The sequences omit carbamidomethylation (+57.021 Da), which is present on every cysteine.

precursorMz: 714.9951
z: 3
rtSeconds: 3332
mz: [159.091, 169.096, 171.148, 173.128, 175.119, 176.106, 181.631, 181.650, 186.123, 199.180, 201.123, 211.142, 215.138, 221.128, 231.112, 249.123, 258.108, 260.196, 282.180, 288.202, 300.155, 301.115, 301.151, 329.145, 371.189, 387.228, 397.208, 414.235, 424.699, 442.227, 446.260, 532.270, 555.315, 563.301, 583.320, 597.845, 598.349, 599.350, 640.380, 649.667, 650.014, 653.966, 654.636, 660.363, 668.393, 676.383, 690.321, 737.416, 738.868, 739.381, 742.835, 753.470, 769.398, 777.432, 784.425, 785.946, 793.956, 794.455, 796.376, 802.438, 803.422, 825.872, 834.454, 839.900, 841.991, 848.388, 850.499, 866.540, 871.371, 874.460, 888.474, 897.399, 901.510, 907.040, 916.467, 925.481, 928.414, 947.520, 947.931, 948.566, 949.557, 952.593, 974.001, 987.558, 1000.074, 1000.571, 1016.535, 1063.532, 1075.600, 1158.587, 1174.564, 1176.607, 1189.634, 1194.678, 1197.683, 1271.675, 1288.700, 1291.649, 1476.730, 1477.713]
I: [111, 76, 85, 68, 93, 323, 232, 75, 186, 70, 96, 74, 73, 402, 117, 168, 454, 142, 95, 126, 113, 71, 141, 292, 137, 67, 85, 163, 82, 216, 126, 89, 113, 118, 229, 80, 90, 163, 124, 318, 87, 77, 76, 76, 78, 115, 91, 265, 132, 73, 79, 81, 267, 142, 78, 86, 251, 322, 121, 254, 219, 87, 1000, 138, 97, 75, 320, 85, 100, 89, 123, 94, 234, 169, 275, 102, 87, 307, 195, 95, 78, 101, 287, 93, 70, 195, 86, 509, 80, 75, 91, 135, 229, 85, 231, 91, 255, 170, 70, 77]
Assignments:
imm. W	159.091
a2+	221.128
b2-H2O+	231.112
b2+	249.123
y2+	260.196
GEL internal	300.155
DGQ internal	301.115
y4+	446.260
y8++	532.270
y5+	583.320
y12++	738.868
y6+	769.398
y13++	796.376
y14++	839.900
y15++	897.399
y7+	916.467
y16++	947.931
y8+	1063.532
y9+	1176.607
y10+	1291.649
y12+	1476.730
Proposed sequence: FTTDSDGQDIFFWHGELK (confident, 99%)
Elemental formula: C99H135N23O31 | Mass error: -2.8 ppm | Share of listed intensity explained: 24% | Cleavages seen: 13 of 17 | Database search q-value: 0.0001 | Protein: Transcription factor tau 138 kDa subunit (TFC3, P34111) | Order not fixed by the main ion series: F1-T2, G7-Q8, G15-E16, L17-K18

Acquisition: Species: Saccharomyces cerevisiae. Sample conditions: strain: BY4741; material: isolated vacuoles; genotype: vps35 deletion; time: stationary phase. Protease: trypsin. The instrument was Orbitrap Eclipse, and the fragmentation method was HCD.